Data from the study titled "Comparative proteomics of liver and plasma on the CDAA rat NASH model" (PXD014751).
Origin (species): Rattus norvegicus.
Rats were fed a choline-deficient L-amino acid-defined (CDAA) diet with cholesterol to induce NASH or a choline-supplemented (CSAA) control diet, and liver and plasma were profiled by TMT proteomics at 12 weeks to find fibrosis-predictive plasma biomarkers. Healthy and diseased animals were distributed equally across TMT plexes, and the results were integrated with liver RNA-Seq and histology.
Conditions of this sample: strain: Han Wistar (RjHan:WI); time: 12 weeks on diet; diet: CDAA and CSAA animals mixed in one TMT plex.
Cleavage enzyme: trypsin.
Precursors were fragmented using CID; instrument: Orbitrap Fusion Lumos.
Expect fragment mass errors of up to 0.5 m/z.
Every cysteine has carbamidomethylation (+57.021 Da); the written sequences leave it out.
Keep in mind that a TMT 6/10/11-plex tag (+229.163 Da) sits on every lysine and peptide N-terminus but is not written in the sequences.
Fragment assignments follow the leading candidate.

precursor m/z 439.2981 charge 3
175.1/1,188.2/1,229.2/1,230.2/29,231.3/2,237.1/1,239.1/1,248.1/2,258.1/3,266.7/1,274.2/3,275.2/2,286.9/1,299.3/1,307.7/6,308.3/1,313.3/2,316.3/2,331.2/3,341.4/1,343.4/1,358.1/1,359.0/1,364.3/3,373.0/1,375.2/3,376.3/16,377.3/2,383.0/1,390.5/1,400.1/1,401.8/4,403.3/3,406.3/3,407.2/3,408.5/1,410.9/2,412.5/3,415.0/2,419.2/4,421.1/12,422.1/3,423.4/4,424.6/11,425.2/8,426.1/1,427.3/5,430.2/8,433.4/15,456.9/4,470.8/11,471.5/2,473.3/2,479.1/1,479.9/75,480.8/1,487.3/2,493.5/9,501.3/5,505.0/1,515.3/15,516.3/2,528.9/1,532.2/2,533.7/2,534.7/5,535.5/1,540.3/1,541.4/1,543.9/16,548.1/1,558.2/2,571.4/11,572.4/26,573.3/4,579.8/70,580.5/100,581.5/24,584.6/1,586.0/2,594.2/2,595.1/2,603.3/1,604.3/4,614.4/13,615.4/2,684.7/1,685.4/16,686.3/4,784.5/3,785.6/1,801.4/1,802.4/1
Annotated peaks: b1+ (331.2); y1+ (376.3); y1+ isotope (377.3); prec-H2O+++ (433.4); b7++ (470.8); a3+ (473.3); y7++ (493.5); b3+ (501.3); y2-NH3+ (515.3); y2-NH3+ isotope (516.3); b4+ (572.4); b4+ isotope (573.3); y3-NH3+ (614.4); y3-NH3+ isotope (615.4); b5+ (685.4); b5+ isotope (686.3); b6+ (784.5); b6+ isotope (785.6)
Putative peptide: TLGAIVRK
Confidence: firm, 98%
PTMs: only the fixed ones
Chemical formula: C54[13C]8H112N14[15N]2O14
Calculated mass: 1314.8753 Da
Precursor mass error: -2.1 ppm
Bonds covered: 6 of 7
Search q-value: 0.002
From protein: Peroxisomal multifunctional enzyme type 2 (Hsd17b4, P97852)
Protein positions: 252-259
Taxon: Rattus norvegicus